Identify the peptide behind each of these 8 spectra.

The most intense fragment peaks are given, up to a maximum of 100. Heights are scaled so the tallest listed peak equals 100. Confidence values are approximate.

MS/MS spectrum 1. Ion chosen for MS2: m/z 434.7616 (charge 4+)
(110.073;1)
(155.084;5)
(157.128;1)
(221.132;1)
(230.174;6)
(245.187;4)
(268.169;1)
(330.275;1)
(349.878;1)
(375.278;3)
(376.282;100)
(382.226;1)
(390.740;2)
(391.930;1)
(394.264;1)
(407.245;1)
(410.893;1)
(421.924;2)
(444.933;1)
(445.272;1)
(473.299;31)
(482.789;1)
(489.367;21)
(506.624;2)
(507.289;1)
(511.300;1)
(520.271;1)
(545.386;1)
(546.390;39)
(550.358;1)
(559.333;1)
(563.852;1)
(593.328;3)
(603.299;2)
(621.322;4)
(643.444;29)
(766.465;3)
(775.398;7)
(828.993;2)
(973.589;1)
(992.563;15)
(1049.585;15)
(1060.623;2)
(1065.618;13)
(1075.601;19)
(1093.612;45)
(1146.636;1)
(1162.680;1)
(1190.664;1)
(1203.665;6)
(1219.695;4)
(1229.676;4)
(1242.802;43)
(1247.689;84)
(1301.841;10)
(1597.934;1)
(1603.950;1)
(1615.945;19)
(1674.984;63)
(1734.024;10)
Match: K[+229.1629]DHRPETPGIK[+229.1629]
Estimated confidence: highly likely, 95%
Other possibilities: n/a
Formula: C71[13C]8H132N20[15N]2O21; Share of listed intensity explained: 67%; Cleavages seen: 8 of 10; Protein's organism: Mus musculus; Residues the ladder does not order: K1-D2, P5-E6
Fragment assignments:
y(1): 376.282
y(2): 489.367
y(2)²⁺: 245.187
y(3): 546.390
y(4): 643.444
y(8)²⁺: 563.852
y(9)³⁺: 421.924
b(2): 473.299
b(4): 766.465
b(6): 992.563
b(7): 1093.612
b(8): 1190.664
b(9): 1247.689
b(3)-NH3: 593.328
b(7)-H2O: 1075.601
b(9)-H2O: 1229.676
a(1): 330.275
a(7): 1065.618
a(9): 1219.695
int. PG: 155.084
int. PGI: 268.169
int. HRPE: 520.271
imm. H: 110.073
cleaved tag: 230.174

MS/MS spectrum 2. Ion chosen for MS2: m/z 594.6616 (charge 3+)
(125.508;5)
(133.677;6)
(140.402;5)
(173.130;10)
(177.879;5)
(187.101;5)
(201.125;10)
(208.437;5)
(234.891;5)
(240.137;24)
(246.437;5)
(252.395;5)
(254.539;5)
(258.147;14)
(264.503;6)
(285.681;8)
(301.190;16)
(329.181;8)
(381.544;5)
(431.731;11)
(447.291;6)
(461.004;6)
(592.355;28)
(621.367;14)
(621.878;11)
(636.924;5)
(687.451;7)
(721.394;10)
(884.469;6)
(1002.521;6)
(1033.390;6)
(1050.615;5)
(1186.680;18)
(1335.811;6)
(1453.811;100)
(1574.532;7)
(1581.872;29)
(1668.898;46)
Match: ISGAPDK[+229.1629]YESEK[+229.1629]
Estimated confidence: almost certain, 99%
Other possibilities: n/a
Formula: C73[13C]8H130N16[15N]2O26; Share of listed intensity explained: 66%; Cleavages seen: 8 of 11; Protein's organism: Mus musculus; Residues the ladder does not order: P5-D6, S10-K12
Fragment assignments:
y(3): 592.355
y(4): 721.394
y(5): 884.469
y(6)²⁺: 621.367
y(8): 1453.811
y(10): 1581.872
y(11): 1668.898
b(2): 201.125
b(3): 258.147
b(4): 329.181
b(3)-H2O: 240.137
a(2): 173.130
a(4): 301.190

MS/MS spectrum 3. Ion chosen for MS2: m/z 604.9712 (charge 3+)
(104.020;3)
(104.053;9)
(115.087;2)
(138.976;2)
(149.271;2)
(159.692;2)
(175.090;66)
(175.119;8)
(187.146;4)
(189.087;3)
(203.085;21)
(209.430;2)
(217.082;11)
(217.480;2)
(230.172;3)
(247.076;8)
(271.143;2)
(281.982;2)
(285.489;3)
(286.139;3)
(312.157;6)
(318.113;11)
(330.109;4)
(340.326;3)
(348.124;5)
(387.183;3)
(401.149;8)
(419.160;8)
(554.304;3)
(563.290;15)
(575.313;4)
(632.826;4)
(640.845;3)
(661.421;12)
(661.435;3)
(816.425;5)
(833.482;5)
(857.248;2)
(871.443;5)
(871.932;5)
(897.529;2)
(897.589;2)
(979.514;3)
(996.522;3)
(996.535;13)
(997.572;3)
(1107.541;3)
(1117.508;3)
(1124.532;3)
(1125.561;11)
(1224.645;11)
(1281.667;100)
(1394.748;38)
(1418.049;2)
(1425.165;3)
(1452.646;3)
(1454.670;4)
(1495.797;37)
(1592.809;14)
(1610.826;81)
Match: AMDTLGVEYGDK[+229.1629]ER
Estimated confidence: almost certain, 99%
Other possibilities: n/a
Formula: C74[13C]4H126N19[15N]O27S; Share of listed intensity explained: 81%; Cleavages seen: 10 of 13; Protein's organism: Mus musculus; Residues the ladder does not order: Y9-D11, K12-E13
Fragment assignments:
y(1): 175.119
y(3): 661.421
y(6): 996.535
y(7)²⁺: 563.290
y(8): 1224.645
y(9): 1281.667
y(10): 1394.748
y(11): 1495.797
y(12): 1610.826
y(13)²⁺: 871.443
b(2): 203.085
b(3): 318.113
b(4): 419.160
y(6)-NH3: 979.514
y(9)-NH3²⁺: 632.826
y(12)-H2O: 1592.809
b(4)-H2O: 401.149
a(2): 175.090
int. DT-CO: 189.087
int. DT: 217.082
int. MD: 247.076
int. GVE: 286.139
int. MDT: 348.124
imm. M: 104.053
cleaved tag: 230.172

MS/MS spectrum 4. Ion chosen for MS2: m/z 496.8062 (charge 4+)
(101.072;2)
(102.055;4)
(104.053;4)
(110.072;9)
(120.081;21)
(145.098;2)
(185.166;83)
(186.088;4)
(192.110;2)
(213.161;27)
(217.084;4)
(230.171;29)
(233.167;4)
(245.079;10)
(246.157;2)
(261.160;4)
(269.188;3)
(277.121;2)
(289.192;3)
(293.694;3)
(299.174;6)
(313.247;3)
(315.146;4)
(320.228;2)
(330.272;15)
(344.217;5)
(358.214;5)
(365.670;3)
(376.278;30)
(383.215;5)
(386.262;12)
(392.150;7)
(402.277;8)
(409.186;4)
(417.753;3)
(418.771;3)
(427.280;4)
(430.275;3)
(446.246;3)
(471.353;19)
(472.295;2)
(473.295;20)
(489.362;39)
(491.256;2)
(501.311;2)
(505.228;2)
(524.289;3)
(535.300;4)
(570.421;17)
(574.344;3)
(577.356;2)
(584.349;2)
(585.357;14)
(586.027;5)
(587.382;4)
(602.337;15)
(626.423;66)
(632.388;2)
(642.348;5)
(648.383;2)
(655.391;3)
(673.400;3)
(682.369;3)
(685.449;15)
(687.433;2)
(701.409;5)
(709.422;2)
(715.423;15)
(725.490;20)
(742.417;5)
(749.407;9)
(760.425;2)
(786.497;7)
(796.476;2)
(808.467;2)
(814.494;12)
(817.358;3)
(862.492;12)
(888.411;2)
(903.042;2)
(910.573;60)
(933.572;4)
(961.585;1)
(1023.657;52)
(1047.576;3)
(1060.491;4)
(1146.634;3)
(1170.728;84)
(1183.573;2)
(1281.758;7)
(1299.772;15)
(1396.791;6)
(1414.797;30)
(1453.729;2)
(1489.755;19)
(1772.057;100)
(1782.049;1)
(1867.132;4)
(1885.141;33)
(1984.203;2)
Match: VLK[+229.1629]DEFLGQVHLK[+229.1629]
Estimated confidence: almost certain, 99%
Other possibilities: n/a
Formula: C87[13C]8H156N20[15N]2O23; Share of listed intensity explained: 80%; Cleavages seen: 12 of 12; Protein's organism: Mus musculus; Residues the ladder does not order: none
Fragment assignments:
y(1): 376.278
y(2): 489.362
y(3): 626.423
y(4): 725.490
y(5)²⁺: 427.280
y(6): 910.573
y(7): 1023.657
y(8): 1170.728
y(9): 1299.772
y(10): 1414.797
y(11): 1772.057
y(12): 1885.141
b(2): 213.161
b(3): 570.421
b(4): 685.449
b(5): 814.494
y(2)-H2O: 471.353
y(8)-NH3²⁺: 577.356
y(9)-H2O: 1281.758
y(10)-H2O: 1396.791
y(12)-H2O: 1867.132
b(5)-H2O: 796.476
a(2): 185.166
a(5): 786.497
parent: 1984.203
int. GQ: 186.088
int. DE-CO: 217.084
int. FL-CO: 233.167
int. DE: 245.079
int. FL: 261.160
int. EF: 277.121
int. LGQ: 299.174
int. DEF: 392.150
int. FLGQ: 446.246
int. K[+229.1629]D: 473.295
int. K[+229.1629]DE: 602.337
int. LK[+229.1629]DE: 715.423
int. K[+229.1629]DEF: 749.407
imm. Q: 101.072
imm. E: 102.055
imm. H: 110.072
imm. F: 120.081
cleaved tag: 230.171

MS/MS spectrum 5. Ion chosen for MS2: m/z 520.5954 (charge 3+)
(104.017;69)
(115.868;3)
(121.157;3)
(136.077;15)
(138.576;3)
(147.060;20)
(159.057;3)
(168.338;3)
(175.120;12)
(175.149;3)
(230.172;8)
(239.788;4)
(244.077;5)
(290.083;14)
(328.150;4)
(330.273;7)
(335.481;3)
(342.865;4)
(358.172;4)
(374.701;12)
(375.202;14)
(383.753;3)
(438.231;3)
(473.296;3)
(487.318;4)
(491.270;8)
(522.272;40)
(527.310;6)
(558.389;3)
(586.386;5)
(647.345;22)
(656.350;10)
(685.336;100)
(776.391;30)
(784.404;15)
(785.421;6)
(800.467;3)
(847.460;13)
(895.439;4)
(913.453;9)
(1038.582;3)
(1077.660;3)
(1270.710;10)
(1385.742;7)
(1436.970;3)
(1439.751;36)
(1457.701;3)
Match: C[+71.0371]DK[+229.1629]EVYFAER
Estimated confidence: almost certain, 99%
Other possibilities: n/a
Formula: C66[13C]4H107N16[15N]O21S; Share of listed intensity explained: 58%; Cleavages seen: 8 of 9; Protein's organism: Mus musculus; Residues the ladder does not order: A8-E9
Fragment assignments:
y(1): 175.120
y(3): 375.202
y(4): 522.272
y(5): 685.336
y(6): 784.404
y(7): 913.453
y(8): 1270.710
y(9): 1385.742
b(2): 290.083
b(3): 647.345
b(4): 776.391
b(5)²⁺: 438.231
y(3)-NH3: 358.172
y(7)-H2O: 895.439
a(1): 147.060
int. DK[+229.1629]: 473.296
imm. Y: 136.077
cleaved tag: 230.172

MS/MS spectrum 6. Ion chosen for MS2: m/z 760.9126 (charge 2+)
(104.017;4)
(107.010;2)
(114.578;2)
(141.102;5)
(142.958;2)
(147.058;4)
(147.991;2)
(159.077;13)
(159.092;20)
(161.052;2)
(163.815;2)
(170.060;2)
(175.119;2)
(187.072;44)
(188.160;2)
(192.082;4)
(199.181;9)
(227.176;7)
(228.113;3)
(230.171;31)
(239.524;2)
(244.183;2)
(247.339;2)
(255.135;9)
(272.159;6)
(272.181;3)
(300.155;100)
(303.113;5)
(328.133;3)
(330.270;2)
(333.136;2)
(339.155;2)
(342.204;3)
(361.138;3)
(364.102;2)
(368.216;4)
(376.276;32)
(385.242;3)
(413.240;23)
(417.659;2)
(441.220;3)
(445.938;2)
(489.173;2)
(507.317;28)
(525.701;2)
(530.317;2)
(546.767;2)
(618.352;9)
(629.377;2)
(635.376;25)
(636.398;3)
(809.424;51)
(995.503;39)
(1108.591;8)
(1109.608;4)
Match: DALLLWC[+71.0371]QMK[+229.1629]
Estimated confidence: almost certain, 99%
Other possibilities: n/a
Formula: C66[13C]4H114N15[15N]O17S2; Share of listed intensity explained: 82%; Cleavages seen: 8 of 9; Residues the ladder does not order: D1-A2
Fragment assignments:
y(1): 376.276
y(2): 507.317
y(3): 635.376
y(4): 809.424
y(5): 995.503
y(6): 1108.591
b(2): 187.072
b(3): 300.155
b(4): 413.240
y(3)-NH3: 618.352
a(2): 159.077
a(3): 272.159
a(4): 385.242
int. LL-CO: 199.181
int. LL: 227.176
int. C[+71.0371]Q: 303.113
imm. W: 159.092
cleaved tag: 230.171

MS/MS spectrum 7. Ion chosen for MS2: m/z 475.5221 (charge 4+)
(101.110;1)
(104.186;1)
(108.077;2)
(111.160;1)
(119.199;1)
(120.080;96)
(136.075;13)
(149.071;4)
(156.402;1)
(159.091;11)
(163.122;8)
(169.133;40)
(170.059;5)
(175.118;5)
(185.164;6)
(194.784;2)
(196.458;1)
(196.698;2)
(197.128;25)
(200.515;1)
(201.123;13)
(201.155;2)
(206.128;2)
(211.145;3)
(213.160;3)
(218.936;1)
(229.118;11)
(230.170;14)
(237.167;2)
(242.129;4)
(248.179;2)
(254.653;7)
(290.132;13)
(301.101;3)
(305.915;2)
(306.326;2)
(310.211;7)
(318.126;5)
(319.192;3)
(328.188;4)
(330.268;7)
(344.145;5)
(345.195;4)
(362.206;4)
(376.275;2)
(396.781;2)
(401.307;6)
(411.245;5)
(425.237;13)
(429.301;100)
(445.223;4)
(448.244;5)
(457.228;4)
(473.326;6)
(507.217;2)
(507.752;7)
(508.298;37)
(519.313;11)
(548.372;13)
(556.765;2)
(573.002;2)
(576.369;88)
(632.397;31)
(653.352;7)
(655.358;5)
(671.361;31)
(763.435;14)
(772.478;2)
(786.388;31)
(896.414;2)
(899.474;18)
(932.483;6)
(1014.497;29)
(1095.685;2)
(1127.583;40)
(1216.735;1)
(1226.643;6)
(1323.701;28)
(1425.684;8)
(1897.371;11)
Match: K[+229.1629]AFPVLDIDYPHVR
Estimated confidence: highly likely, 95%
Other possibilities: n/a
Formula: C87[13C]4H140N21[15N]O22; Share of listed intensity explained: 78%; Cleavages seen: 11 of 13; Protein's organism: Mus musculus; Residues the ladder does not order: K1-A2, H12-V13
Fragment assignments:
y(1): 175.118
y(3): 411.245
y(3)²⁺: 206.128
y(4): 508.298
y(4)²⁺: 254.653
y(5): 671.361
y(6): 786.388
y(7): 899.474
y(8): 1014.497
y(8)²⁺: 507.752
y(9): 1127.583
y(10): 1226.643
y(11): 1323.701
b(2): 429.301
b(3): 576.369
y(11)-H2O²⁺: 653.352
a(1): 330.268
a(2): 401.307
a(3): 548.372
int. PV-CO: 169.133
int. VL-CO: 185.164
int. PV: 197.128
int. LD-CO: 201.123
int. VL: 213.160
int. LD: 229.118
int. PVL: 310.211
int. VLD: 328.188
int. DID: 344.145
int. PVLD: 425.237
int. LDID: 457.228
imm. F: 120.080
imm. Y: 136.075
cleaved tag: 230.170

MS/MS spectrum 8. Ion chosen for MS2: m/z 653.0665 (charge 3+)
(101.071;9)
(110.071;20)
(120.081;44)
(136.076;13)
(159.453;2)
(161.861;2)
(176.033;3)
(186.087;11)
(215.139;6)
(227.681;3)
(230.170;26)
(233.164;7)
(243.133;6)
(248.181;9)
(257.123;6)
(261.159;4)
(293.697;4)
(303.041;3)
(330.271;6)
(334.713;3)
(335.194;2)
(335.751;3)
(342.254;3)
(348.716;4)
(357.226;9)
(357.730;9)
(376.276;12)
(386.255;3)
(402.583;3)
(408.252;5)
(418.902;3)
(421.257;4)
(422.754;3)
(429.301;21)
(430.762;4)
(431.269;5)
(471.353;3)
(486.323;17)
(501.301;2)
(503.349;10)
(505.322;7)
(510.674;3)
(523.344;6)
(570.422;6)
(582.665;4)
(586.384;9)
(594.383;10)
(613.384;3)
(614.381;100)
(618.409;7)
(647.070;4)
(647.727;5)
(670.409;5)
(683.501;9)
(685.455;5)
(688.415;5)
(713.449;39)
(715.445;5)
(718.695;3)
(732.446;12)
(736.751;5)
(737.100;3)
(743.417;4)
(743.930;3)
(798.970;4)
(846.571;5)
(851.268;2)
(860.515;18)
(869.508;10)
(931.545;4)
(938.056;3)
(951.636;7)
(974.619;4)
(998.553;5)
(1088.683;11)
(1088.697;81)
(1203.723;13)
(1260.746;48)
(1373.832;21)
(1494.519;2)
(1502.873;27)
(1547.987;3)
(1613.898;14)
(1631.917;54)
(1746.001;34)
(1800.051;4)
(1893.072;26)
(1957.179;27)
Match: K[+229.1629]LVLYLEHNLEK[+229.1629]
Estimated confidence: highly likely, 90%
Other possibilities: [+229.1629]-KLVLYLEHNLEK[+229.1629], less likely, 5%
The site of the modification is ambiguous.
Formula: C86[13C]8H155N19[15N]2O23; Share of listed intensity explained: 24%; Cleavages seen: 10 of 11; Protein's organism: Mus musculus; Residues the ladder does not order: K1-L2
Fragment assignments (best match):
y(1): 376.276
y(2): 505.322
y(3): 618.409
y(4): 732.446
y(5): 869.508
y(6): 998.553
y(10)²⁺: 743.930
b(2): 471.353
b(3): 570.422
b(4): 683.501
b(4)²⁺: 342.254
b(5): 846.571
b(7): 1088.697
b(8)²⁺: 613.384
b(9)²⁺: 670.409
a(1): 330.271
parent-H2O³⁺: 647.070
imm. H: 110.071
imm. Y: 136.076
cleaved tag: 230.170

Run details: The sample was obtained from Mus musculus. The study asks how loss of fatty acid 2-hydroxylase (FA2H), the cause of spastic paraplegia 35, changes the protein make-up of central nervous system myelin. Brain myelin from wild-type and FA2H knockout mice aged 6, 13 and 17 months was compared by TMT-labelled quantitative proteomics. The digest was prepared with trypsin. Spectra were acquired on LTQ Orbitrap Velos. The peak lists were processed by MaxQuant, which moves fragments of known charge to their 1+ m/z.